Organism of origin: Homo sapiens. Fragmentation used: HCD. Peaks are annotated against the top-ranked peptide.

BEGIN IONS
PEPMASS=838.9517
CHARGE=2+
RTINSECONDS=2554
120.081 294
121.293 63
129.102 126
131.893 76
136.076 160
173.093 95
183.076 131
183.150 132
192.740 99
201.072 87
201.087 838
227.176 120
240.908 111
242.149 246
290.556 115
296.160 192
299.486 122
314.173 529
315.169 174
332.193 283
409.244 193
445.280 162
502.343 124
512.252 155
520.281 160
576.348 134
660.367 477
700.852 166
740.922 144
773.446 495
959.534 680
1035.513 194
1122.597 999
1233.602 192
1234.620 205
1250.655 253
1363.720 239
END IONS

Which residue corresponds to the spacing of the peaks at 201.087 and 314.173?
It works out to 113.086, which fits leucine or isoleucine (L/I) (residue mass 113.084).

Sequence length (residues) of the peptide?
Residues: 14.

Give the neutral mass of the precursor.
Computed: 1675.889 Da. Method: (m/z − 1.00728) × 2.

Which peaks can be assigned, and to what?
332.193 [y3+], 445.280 [y4+], 660.367 [y6+], 773.446 [y7+], 959.534 [y8+], 1122.597 [y9+], 1250.655 [y10+], 1363.720 [y11+], 201.087 [b2+], 314.173 [b3+], 129.102 [y1-H2O+], 315.169 [y3-NH3+], 183.076 [b2-H2O+], 296.160 [b3-H2O+], 409.244 [b4-H2O+], 173.093 [a2+], 227.176 [int(LL)], 242.149 [int(LQ)], 136.076 [imm(Y)]

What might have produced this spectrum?
EALLQYWINTLQGK (very strong, 99%)

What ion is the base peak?
It is y9+ at m/z 1122.597: the last 9 residues (YWINTLQGK), charge 1+.

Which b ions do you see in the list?
b2 and b3.